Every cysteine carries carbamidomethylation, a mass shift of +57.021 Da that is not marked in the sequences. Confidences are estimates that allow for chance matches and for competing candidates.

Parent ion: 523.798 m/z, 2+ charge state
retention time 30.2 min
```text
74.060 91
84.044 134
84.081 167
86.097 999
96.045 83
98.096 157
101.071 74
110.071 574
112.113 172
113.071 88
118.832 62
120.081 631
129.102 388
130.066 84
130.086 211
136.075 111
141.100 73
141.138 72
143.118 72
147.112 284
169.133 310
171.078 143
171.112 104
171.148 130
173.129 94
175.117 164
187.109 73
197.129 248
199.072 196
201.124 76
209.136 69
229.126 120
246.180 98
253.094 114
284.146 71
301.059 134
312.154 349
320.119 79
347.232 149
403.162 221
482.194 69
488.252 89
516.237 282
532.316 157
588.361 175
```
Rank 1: [+26.0157]-IGDFGLATVK
Probability correct: 0.85
Alternative assignments: none found
PTMs: an acetaldehyde adduct on the N-terminus
Calculated mass: 1045.5808 Da
Matched intensity: 61%
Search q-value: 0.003
Stretches of unproven order: I1-G2, L6-A7
Peaks accounted for: 74.060 = imm(T), 84.081 = imm(K-NH3), 86.097 = imm(L/I), 112.113 = a1, 120.081 = imm(F), 129.102 = y1-H2O, 130.086 = y1-NH3, 143.118 = int. GL-CO, 147.112 = y1, 169.133 = a2, 171.112 = int. GL, 173.129 = int. TV-CO, 197.129 = b2, 201.124 = int. TV, 246.180 = y2, 312.154 = b3, 347.232 = y3, 488.252 = a5, 516.237 = b5, 588.361 = y6

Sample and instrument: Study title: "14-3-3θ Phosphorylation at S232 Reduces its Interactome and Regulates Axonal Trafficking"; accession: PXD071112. The biological material was derived from Mus musculus. Experimental condition: material: cerebral cortex; genotype: Cre control; sex: male; time: 3 months of age; extract: anti-14-3-3θ immunoprecipitation. Proteins were subjected to digestion with trypsin. The spectra come from LTQ Orbitrap Velos, and fragmentation was by HCD.